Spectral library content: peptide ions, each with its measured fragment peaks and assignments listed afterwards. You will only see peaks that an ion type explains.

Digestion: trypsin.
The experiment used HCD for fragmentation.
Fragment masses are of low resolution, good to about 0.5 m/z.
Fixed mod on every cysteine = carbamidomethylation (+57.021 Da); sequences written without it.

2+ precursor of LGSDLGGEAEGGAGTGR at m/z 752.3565
ion 175.22: 16 = y1
ion 240.13: 15 = b3-18
ion 258.28: 11 = b3
ion 315.22: 12 = y3-18
ion 373.23: 33 = b4
ion 390.40: 29 = y4
ion 486.32: 15 = b5
ion 518.19: 14 = y6
ion 525.43: 12 = b6-18
ion 575.27: 42 = y7
ion 704.47: 27 = y8
ion 961.66: 34 = y11
ion 962.70: 19 = y11 M+1
ion 1018.68: 100 = y12
ion 1019.52: 23 = y12 M+1
Confidence in the match: 99%